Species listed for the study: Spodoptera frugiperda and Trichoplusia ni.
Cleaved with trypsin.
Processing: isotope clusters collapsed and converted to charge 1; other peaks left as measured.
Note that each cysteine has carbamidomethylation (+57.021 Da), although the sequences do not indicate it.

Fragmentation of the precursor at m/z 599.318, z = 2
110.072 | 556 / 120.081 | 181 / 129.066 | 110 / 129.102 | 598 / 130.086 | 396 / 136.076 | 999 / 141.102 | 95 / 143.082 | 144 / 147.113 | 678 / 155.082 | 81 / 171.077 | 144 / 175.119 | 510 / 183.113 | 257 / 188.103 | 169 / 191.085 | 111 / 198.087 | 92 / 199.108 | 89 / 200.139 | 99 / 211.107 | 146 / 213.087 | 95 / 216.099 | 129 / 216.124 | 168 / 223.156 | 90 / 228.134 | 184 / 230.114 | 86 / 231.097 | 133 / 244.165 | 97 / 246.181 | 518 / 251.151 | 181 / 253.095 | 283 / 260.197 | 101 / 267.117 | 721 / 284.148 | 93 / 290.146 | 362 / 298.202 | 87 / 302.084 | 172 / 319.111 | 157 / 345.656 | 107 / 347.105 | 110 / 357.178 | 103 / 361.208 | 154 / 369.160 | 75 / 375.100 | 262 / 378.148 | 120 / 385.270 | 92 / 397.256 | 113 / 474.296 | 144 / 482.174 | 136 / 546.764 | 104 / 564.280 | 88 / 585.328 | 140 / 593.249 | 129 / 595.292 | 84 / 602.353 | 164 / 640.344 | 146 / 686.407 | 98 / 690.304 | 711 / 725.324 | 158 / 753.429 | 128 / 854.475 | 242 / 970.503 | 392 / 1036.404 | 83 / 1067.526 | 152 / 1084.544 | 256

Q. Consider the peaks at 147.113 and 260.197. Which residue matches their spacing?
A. They sit 113.084 apart, and that matches leucine or isoleucine (L/I) (residue mass 113.084).

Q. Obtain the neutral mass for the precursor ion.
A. 1196.621 Da. Working: subtract the proton mass 1.00728 from the m/z, then multiply by 2.

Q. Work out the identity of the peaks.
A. 110.072 immonium H; 129.102 y1-H2O+; 130.086 y1-NH3+; 147.113 y1+; 188.103 a2+; 198.087 b2-H2O+; 216.099 b2+; 260.197 y2+; 357.178 int(LNE); 397.256 y3+; 640.344 y5+; 753.429 y6+; 854.475 y7+

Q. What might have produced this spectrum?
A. {"NTQTLNEHLK": 0.90}

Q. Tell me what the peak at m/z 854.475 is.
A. Peak at m/z 854.475, assigned y7+: the last 7 residues (TLNEHLK), charge 1+.

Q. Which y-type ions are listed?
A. y1, y2, y3, y5, y6 and y7.

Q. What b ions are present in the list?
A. b2.

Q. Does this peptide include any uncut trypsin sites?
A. None were missed.